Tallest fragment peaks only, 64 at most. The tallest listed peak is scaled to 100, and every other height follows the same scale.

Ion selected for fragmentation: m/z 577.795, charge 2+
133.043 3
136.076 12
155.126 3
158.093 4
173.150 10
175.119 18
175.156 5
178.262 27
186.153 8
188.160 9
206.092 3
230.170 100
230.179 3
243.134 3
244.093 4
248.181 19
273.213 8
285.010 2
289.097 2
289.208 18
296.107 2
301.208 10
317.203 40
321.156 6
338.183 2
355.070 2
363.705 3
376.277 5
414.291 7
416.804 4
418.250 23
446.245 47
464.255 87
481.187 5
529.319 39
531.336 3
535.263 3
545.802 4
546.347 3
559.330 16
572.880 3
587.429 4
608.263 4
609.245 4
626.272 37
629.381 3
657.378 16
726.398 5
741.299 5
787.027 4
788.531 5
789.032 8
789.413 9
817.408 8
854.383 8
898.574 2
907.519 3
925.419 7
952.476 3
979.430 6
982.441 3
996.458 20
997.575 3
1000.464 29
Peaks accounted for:
* 175.119 = y1 +R
* 338.183 = y2 +Y
* 626.272 = y4 +QC[Carbamidomethyl]
* 741.299 = y5 +D
* 854.383 = y6 +L
* 301.208 = b1 +[TMT6plex]-A
* 414.291 = b2 +L
* 529.319 = b3 +D
* 657.378 = b4 +Q
* 817.408 = b5 +C[Carbamidomethyl]
* 158.093 = y1-NH3
* 321.156 = y2-NH3
* 481.187 = y3-NH3
* 608.263 = y4-H2O
* 609.245 = y4-NH3
* 273.213 = a1
* 629.381 = a4
* 789.413 = a5
* 133.043 = immonium C(cam)
* 136.076 = immonium Y
* 230.170 = tag ion
Peptide: [TMT6plex]-ALDQC[Carbamidomethyl]YR
Certainty: 99%
Mods: a TMT 6/10/11-plex tag on the N-terminus and carbamidomethylation on C5
Explained intensity: 40%
Backbone bonds with an ion: 6 of 6
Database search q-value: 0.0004
Measured neutral mass: 1153.575 Da

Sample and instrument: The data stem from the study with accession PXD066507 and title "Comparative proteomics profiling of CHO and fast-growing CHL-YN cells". The sample analysed here came from Cricetulus griseus. Conditions of this sample: tmt channels: CHO-K1-IgG cells, CHL-YN-IgG cells, lung tissue (triplicates); fraction: 23. Enzymatic digestion was performed using trypsin. Which instrument and fragmentation? Orbitrap Fusion Lumos and HCD.